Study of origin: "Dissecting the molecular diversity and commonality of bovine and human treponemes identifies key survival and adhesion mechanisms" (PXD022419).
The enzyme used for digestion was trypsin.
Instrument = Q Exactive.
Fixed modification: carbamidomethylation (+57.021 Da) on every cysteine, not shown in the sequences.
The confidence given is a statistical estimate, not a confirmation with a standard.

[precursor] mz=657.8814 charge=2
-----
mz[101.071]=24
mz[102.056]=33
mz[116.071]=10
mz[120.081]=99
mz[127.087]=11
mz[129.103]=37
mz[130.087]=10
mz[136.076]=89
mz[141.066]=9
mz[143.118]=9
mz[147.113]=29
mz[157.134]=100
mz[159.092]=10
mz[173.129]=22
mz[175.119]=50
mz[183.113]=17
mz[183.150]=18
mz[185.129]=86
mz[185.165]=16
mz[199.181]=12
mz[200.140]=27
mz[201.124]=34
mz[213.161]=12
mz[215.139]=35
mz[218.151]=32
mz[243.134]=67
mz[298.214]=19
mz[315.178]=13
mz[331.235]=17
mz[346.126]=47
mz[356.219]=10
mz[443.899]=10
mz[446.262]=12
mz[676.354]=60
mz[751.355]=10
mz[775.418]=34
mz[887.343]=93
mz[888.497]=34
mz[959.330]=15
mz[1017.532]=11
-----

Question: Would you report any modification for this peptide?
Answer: No, none to report.

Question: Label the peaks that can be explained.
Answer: 102.056 (Imm-E); 129.103 (y1-18); 130.087 (y1-17); 147.113 (y1); 157.134 (a2); 185.129 (b2); 200.140 (y2-18); 201.124 (y2-17); 218.151 (y2); 298.214 (b3); 331.235 (y3); 346.126 (int. TED); 356.219 (int. LLE); 446.262 (y4); 676.354 (y6); 775.418 (y7); 888.497 (y8)

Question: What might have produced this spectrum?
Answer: ALLELVTEDLAK [99%]